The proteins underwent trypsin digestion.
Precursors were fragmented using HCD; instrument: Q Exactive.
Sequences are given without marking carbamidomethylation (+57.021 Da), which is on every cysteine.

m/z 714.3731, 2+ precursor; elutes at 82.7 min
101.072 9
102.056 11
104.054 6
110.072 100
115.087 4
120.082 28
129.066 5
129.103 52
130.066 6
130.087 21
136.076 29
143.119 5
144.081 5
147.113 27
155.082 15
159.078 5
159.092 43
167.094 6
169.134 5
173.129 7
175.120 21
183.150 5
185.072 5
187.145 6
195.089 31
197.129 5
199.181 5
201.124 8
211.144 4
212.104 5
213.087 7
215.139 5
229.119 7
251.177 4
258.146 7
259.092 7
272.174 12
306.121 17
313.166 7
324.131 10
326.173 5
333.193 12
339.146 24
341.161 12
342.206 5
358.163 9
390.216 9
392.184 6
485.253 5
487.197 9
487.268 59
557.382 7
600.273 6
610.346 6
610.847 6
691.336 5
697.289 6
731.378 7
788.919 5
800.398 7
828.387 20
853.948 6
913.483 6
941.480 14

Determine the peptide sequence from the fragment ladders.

A neutral mass of 1426.732 Da follows from the precursor at m/z 714.3731 with charge 2+.

Beginning at water plus a proton (19.018), read the y ions from the C-terminus:
y1 147.113: +128.095 = K
y2 333.193: +186.080 = W
y3 390.216: +57.023 = G
y4 487.268: +97.052 = P
End of the y ladder to MH+: 940.47 = an unassigned stretch

b ladder (N-terminus first), start = proton (1.007):
b2 195.089: +194.082 = tentatively G + H, order unknown
b3 324.131: +129.042 = E
b4 487.197: +163.066 = Y
b5 600.273: +113.076 = L/I
b7 828.387: +228.114 = tentatively D + L/I, or E + V, order unknown
b8 941.480: +113.093 = L/I

Putting the steps together: <194.082>EYL<228.114>LPGWK. This is not a full sequence. L = Leu or Ile.

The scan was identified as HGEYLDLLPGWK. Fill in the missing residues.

Gap 194.082 -> HG (194.080)
Gap 228.114 -> DL (228.111)
Whole peptide: calculated 1426.725 Da, measured 1426.732.

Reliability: very high, 99%
Interpreted peaks:
102.056,imm(E)
110.072,imm(H)
129.103,y1-18
130.087,y1-17
136.076,imm(Y)
147.113,y1
155.082,internal PG
159.092,imm(W)
167.094,a2
183.150,internal LP-28
195.089,b2
201.124,internal LD-28
211.144,internal LP
229.119,internal LD
306.121,b3-18
324.131,b3
333.193,y2
341.161,internal PGW
342.206,internal LDL
358.163,b6^2
390.216,y3
392.184,internal YLD
487.197,b4
487.268,y4
600.273,b5
697.289,b6-18
800.398,a7
828.387,b7
913.483,a8
941.480,b8